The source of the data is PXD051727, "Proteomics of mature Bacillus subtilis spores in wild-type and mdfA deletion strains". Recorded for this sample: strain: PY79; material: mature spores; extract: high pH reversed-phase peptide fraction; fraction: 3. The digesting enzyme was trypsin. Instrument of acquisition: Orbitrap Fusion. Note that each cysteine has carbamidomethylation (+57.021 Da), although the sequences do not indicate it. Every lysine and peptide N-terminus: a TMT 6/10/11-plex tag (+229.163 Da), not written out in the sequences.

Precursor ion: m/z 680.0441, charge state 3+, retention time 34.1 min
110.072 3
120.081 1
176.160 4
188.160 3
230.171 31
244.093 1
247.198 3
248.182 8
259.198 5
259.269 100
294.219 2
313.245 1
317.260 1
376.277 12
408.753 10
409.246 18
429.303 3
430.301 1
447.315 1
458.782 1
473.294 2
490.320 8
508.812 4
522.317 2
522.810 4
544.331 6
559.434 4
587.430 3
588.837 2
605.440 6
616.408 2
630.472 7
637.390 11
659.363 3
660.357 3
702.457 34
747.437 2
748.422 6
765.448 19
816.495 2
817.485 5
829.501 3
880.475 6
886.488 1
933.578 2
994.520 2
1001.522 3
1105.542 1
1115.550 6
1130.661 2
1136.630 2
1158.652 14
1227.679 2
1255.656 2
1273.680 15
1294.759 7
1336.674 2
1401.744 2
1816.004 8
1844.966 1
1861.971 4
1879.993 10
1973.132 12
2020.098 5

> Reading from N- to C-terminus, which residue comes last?
Lysine, written K.

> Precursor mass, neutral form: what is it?
From (m/z − 1.00728) × 3 we get 2037.110 Da.

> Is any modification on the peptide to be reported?
Yes, it bears deamidation on N2 and deamidation on N7.

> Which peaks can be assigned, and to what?
  376.277 y1+ +K
  490.320 y2+ +N
  637.390 y3+ +F
  765.448 y4+ +Q
  880.475 y5+ +N[+0.9840]
  994.520 y6+ +N
  1336.674 y9+ +DVQ
  587.430 b1+ +K
  294.219 b1++
  702.457 b2+ +N[+0.9840]
  817.485 b3+ +D
  409.246 b3++
  458.782 b4++ +V
  522.810 b5++ +Q
  1158.652 b6+ +N
  1273.680 b7+ +N[+0.9840]
  1401.744 b8+ +Q
  473.294 y2-NH3+
  747.437 y4-H2O+
  748.422 y4-NH3+
  1105.542 y7-NH3+
  559.434 a1+
  1130.661 a6+
  120.081 immonium F
  230.171 cleaved tag

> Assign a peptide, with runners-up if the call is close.
KN[+0.9840]DVQNN[+0.9840]QFNK
Confidence: high

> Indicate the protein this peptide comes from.
Translation initiation factor IF-2 (infB, P17889), residues 91 to 101.

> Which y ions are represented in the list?
y1, y2, y3, y4, y5, y6 and y9.

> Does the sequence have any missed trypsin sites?
1, after K1.

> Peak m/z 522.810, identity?
It is b5++ at m/z 522.810: the first 5 residues (KNDVQ), charge 2+.